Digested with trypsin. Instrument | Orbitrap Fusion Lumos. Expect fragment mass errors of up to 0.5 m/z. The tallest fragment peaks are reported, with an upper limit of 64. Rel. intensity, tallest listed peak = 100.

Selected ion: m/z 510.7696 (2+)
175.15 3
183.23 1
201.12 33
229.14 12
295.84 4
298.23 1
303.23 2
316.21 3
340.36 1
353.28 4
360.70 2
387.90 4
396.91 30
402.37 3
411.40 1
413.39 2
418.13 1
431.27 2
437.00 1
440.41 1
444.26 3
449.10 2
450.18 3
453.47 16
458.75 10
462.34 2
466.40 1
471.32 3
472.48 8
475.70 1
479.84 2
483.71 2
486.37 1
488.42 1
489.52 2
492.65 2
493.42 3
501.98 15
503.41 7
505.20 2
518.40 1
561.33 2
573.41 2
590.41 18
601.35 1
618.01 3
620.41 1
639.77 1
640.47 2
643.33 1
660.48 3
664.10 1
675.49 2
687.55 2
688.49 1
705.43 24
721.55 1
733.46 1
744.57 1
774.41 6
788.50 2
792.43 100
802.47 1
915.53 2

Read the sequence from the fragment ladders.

Given a precursor m/z of 510.7696 and a charge of 2+, the neutral mass equals 1019.525 Da.

y-ion ladder, read starting at the C-terminus, from H2O plus a proton (19.018):
y1 175.15: +156.13 = R
y2 303.23: +128.08 = K/Q
y3 402.37: +99.14 = V
y4 503.41: +101.04 = T
y5 590.41: +87.00 = S
y6 705.43: +115.02 = D
y7 792.43: +87.00 = S
From: last y ion; to: whole peptide (MH+); difference: 228.10 = perhaps D + L/I, or E + V, or M + P, or N + N (order unknown)

b ions, from the N-terminus, starting at a proton (1.007):
b2 229.14: +228.13 = perhaps D + L/I, or E + V, or M + P, or N + N (order unknown)
b3 316.21: +87.07 = S
b4 431.27: +115.06 = D

Partial sequence: [gap 228.13]SDSTV(K/Q)R.

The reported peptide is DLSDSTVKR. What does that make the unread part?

228.13: DL, 228.111 by calculation
The peptide's calculated mass is 1019.525 Da.

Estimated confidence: secure
Annotated peaks: 792.43 (y7), 201.12 (a2), 396.91 (y7(2+)), 705.43 (y6), 590.41 (y5), 453.47 (y8(2+)), 501.98 (prec-H2O(2+)), 229.14 (b2), 503.41 (y4), 774.41 (y7-H2O), 353.28 (y6(2+)), 295.84 (y5(2+)), 402.37 (y3), 175.15 (y1), 316.21 (b3), 444.26 (y8-H2O(2+)), 303.23 (y2), 431.27 (b4)